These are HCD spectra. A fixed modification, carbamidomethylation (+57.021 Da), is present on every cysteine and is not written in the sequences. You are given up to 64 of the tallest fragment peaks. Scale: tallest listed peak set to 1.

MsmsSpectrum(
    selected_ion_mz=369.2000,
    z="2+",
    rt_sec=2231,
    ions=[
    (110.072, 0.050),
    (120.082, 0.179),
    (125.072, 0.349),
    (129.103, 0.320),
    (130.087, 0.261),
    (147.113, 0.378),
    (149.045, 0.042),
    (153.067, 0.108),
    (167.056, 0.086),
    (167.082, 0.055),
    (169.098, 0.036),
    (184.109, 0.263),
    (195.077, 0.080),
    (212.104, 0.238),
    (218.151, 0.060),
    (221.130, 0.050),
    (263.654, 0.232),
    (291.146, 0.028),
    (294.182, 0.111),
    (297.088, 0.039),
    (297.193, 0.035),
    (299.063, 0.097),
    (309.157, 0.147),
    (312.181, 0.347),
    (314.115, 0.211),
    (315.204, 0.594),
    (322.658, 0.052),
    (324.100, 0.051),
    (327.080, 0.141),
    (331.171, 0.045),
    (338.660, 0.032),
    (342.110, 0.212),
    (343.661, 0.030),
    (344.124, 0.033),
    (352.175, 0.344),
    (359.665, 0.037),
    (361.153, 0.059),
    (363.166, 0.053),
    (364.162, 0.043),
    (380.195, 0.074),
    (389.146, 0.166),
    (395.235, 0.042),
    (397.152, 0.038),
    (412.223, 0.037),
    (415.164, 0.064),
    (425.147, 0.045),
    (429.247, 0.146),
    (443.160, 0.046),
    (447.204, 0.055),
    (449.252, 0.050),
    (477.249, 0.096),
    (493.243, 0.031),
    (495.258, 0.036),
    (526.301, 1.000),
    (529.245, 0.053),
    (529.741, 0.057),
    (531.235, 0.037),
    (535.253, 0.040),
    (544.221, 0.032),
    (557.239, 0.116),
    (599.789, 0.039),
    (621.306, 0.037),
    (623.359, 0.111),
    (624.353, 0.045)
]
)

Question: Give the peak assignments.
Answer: 129.103 [y1-H2O+] | 130.087 [y1-NH3+] | 147.113 [y1+] | 169.098 [int. PA] | 184.109 [a2+] | 195.077 [b2-NH3+] | 212.104 [b2+] | 218.151 [y2+] | 263.654 [y5++] | 291.146 [b3-H2O+] | 297.193 [y3-H2O+] | 309.157 [b3+] | 312.181 [y6++] | 315.204 [y3+] | 380.195 [int. PNPA] | 412.223 [y4-NH3+] | 429.247 [y4+] | 477.249 [int. PPNPA] | 526.301 [y5+] | 623.359 [y6+]

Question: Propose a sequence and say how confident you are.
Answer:
#1 NPPNPAK, probability 90%

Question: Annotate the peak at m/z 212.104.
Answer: The m/z 212.104 peak is b2+, meaning the first 2 residues (NP), charge 1+.

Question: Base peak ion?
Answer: At m/z 526.301: y5+, corresponding to the last 5 residues (PNPAK), charge 1+.

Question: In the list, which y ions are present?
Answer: y1, y2, y3, y4, y5 and y6.